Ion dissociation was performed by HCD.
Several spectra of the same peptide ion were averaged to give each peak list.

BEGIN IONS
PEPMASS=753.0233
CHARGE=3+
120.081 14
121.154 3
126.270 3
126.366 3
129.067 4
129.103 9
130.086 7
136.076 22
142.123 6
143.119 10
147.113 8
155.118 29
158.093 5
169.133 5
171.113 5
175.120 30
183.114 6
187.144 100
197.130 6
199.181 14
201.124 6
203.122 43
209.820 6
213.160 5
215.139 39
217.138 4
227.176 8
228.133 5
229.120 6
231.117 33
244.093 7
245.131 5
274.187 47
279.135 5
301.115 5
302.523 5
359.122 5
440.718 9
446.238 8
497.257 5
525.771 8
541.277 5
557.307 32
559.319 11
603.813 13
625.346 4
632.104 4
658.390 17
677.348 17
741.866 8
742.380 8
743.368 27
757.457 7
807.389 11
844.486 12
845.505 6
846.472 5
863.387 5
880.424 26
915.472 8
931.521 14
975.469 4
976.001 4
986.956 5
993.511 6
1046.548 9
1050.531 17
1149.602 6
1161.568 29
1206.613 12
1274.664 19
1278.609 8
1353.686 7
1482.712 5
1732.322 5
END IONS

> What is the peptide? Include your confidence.
#1 TLADNEMEFGVGIHGEPGIDR 99%

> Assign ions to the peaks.
120.081 F immonium, 143.119 internal-GI-CO, 158.093 y1-NH3, 171.113 internal-GI, 175.120 y1, 187.144 a2, 197.130 b2-H2O, 201.124 internal-ID-CO, 215.139 b2, 229.120 internal-ID, 244.093 internal-NE, 301.115 internal-ADN, 359.122 internal-DNE, 440.718 y8++, 497.257 y9++, 525.771 y10++, 557.307 y5, 603.813 y12++, 677.348 y13++, 741.866 y14++, 742.380 y14++ iso1, 743.368 y7, 807.389 y15++, 863.387 y8-NH3, 880.424 y8, 993.511 y9, 1050.531 y10, 1149.602 y11, 1206.613 y12, 1353.686 y13, 1482.712 y14

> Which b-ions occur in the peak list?
b2.